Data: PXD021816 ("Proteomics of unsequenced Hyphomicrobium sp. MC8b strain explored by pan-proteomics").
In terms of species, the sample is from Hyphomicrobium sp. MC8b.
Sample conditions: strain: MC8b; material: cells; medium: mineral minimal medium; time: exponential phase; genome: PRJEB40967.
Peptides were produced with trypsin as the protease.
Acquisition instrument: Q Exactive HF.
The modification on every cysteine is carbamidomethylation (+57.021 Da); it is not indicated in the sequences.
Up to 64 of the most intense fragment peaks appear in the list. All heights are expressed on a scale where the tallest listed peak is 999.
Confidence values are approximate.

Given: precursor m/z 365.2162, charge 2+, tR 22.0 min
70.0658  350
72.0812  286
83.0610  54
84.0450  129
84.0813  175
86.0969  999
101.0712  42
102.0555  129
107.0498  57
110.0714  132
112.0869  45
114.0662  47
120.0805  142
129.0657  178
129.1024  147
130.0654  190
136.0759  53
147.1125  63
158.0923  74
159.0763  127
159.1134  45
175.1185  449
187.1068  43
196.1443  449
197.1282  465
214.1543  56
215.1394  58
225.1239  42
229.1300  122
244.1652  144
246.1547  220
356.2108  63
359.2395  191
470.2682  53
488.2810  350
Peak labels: y1 = 175.1185 | y2 = 246.1547 | y3 = 359.2395 | y4 = 488.2810 | b2 = 129.0657 | y1-NH3 = 158.0923 | y2-NH3 = 229.1300 | y4-H2O = 470.2682 | a2 = 101.0712 | a3 = 214.1543 | precursor-H2O 2+ = 356.2108 | E-H2O immonium = 84.0450 | L/I immonium = 86.0969 | E immonium = 102.0555 | R-NH3 immonium = 112.0869
Possible peptides: {"AGIEIAR": "98%"}
Chemical formula: C31H56N10O10
Matched intensity: 50%
Backbone bonds with an ion: 5 of 6
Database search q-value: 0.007
Stretches of unproven order: A1-G2